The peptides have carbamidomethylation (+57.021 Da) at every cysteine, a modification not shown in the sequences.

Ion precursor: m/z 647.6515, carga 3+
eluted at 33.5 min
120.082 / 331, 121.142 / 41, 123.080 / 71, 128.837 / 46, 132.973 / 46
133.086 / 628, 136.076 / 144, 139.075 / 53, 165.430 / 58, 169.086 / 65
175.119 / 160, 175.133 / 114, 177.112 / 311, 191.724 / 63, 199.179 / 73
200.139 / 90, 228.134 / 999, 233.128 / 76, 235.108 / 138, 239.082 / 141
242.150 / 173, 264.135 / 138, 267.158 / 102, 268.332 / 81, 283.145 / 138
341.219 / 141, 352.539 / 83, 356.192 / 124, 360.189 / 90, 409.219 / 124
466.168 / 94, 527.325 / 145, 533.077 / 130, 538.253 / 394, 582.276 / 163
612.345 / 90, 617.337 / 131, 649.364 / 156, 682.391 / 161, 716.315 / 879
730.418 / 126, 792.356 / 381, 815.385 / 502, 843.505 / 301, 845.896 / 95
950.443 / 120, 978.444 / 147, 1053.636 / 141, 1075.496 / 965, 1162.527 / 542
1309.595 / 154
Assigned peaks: 175.119 (y1+), 716.315 (y6+), 815.385 (y7+), 978.444 (y8+), 1075.496 (y9+), 538.253 (y9++), 1162.527 (y10+), 1309.595 (y11+), 228.134 (b2+), 341.219 (b3+), 792.356 (y13-NH3++), 200.139 (a2+), 235.108 (int FS), 242.150 (int IQ), 360.189 (int PYV), 120.082 (imm F), 136.076 (imm Y)
What it could be: {"(carb)-ALIQYFSPYVSADMHR": "99%"}
Molecular formula: C88H129N23O25S
Mass error: +3.9 ppm
Bonds covered: 9 of 15
Species: Homo sapiens
Observed mass: 1939.933 Da

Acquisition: Organism: Homo sapiens. Sample conditions: run type: fraction series; strain: HEK293; material: cells; fraction: 12. The enzyme used for digestion was trypsin. Fragmented by HCD.